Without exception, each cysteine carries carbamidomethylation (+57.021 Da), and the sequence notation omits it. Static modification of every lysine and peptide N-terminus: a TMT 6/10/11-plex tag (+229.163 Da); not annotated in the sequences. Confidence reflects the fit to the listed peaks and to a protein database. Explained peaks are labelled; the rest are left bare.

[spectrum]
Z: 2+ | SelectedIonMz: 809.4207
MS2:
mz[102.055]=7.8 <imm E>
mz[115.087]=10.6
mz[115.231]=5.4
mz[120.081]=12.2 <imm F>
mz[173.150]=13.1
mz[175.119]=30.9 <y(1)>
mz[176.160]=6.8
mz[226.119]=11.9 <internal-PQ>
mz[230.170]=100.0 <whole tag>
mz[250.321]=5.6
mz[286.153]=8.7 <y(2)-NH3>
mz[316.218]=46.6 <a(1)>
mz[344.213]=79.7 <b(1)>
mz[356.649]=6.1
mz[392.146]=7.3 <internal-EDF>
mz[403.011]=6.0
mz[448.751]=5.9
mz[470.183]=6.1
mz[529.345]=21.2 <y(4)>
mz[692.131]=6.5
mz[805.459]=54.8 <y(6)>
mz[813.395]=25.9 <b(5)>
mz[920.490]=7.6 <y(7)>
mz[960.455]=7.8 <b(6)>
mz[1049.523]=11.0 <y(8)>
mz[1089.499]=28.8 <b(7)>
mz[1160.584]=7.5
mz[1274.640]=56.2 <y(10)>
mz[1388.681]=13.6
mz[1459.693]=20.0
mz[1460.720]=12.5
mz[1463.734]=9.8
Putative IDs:
1. NPQEDFELIQR | 90%
Elemental formula: C68[13C]4H113N18[15N]O23
Calculated monoisotopic mass: 1616.8361 Da
Mass error: -5.7 ppm
Share of listed intensity explained: 79%
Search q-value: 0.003
Order not shown by the fragments: P2-Q3, L8-Q10

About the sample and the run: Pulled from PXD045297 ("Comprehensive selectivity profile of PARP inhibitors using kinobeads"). Sample species: Homo sapiens. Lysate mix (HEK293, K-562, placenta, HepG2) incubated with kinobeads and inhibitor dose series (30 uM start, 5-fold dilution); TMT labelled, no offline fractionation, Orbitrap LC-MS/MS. Sample conditions: material: lysate mix of HEK293, K-562, HepG2 cells and placenta; method: kinobeads pull-down, TMT labelled. Proteins were proteolysed with trypsin.